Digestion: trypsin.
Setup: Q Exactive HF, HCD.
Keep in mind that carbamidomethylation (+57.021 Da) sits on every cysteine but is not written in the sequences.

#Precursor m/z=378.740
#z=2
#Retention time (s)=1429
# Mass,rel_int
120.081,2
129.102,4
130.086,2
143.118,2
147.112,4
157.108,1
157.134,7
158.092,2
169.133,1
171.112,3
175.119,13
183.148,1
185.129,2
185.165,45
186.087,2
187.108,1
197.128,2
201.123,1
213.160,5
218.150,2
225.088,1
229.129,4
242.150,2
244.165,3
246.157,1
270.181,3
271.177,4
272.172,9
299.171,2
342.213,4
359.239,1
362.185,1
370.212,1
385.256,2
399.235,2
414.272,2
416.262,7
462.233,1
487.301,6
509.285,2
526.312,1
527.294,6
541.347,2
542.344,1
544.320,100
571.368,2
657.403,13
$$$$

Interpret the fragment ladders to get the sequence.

The precursor ion at m/z 378.740 carries charge 2+, so its neutral mass is 755.465 Da.

y ions: C-terminus first, starting mass water plus a proton (19.018):
y1 175.119: +156.101 = R
y2 246.157: +71.038 = A
y3 359.239: +113.082 = L/I
y4 416.262: +57.023 = G
y5 487.301: +71.039 = A
y6 544.320: +57.019 = G
y7 657.403: +113.083 = L/I
Interval from the last y ion to the full peptide (MH+): 99.07 = V

The b series is read from the N-terminus and starts from a proton (1.007):
b2 213.160: +212.153 = a gap consistent with L/I + V
b3 270.181: +57.021 = G

The match is the peptide VIGAGLAR. Its calculated mass is 755.465 Da. The steps do not tell L from I, so the letters chosen there are not shown by the ladders.

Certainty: 99%
Peak identities:
y1	175.12
y2	246.16
y3	359.24
y4	416.26
y5	487.30
y6	544.32
y7	657.40
b2	213.16
b3	270.18
y1-H2O	157.11
y1-NH3	158.09
y2-NH3	229.13
y3-NH3	342.21
y4-NH3	399.24
y6-NH3	527.29
a2	185.17
internal-IG-CO	143.12
internal-LA-CO	157.13
internal-IG	171.11
internal-LA	185.13
internal-GAG	186.09
internal-IGA	242.15
internal-IGAG	299.17